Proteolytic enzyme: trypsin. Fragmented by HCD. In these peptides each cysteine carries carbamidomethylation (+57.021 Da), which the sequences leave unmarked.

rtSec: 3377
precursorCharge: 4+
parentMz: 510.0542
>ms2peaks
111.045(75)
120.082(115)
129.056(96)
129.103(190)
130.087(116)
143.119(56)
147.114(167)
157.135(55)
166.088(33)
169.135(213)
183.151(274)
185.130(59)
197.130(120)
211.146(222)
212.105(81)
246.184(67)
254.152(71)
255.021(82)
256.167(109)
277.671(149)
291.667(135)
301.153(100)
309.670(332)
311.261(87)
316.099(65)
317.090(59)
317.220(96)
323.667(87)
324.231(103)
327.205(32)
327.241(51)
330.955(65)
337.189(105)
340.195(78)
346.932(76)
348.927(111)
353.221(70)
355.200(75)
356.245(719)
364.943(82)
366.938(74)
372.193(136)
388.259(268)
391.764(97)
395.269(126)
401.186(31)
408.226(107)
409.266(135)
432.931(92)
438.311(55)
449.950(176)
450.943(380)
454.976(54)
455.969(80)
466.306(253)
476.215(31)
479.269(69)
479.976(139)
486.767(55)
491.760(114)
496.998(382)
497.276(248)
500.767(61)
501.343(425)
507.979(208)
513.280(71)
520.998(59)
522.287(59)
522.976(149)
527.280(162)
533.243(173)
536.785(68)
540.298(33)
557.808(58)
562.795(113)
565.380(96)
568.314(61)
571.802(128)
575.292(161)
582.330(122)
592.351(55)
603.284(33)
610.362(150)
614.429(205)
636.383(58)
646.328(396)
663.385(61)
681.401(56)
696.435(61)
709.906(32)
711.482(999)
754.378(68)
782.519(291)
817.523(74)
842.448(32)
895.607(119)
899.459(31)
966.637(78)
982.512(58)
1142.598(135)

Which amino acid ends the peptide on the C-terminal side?
Lysine [K].

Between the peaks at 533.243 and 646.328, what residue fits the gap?
The distance between the peaks is 113.085, which fits the residue mass of leucine or isoleucine (L/I), 113.084.

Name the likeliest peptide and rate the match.
AKEM(ox)GLPVGTAAIAPIIAAVK
Estimated confidence: very strong
Alternative assignments: none

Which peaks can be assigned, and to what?
711.482 [y7] | 356.245 [y7 2+] | 501.343 [y5] | 646.328 [b6] | 782.519 [y8] | 183.151 [LP-CO internal] | 388.259 [y4] | 466.306 [PIIAA internal] | 497.276 [PVGTAA internal] | 211.146 [LP internal] | 169.135 [PV-CO internal] | 614.429 [y6] | 129.103 [y1-H2O] | 533.243 [b5] | 147.114 [y1] | 527.280 [b11-H2O 2+] | 372.193 [b7 2+] | 1142.598 [b12] | 571.802 [b12 2+] | 395.269 [IAPI internal] | 582.330 [b6-CH4SO] | 197.130 [PV internal] | 895.607 [y9] | 130.087 [y1-NH3] | 491.760 [b10-H2O 2+] | 562.795 [b12-H2O 2+] | 256.167 [AAI internal] | 324.231 [PII internal] | 301.153 [GTAA internal] | 391.764 [y8 2+] | 317.220 [y3] | 323.667 [b6 2+] | 966.637 [y10] | 355.200 [PVGT internal] | 254.152 [PVG internal] | 353.221 [AIAP internal] | 246.184 [y2] | 500.767 [b10 2+] | 696.435 [y15 2+] | 185.130 [AI internal] | 982.512 [b10-H2O] | 157.135 [AI-CO internal] | 842.448 [b8] | 327.205 [AAIA internal]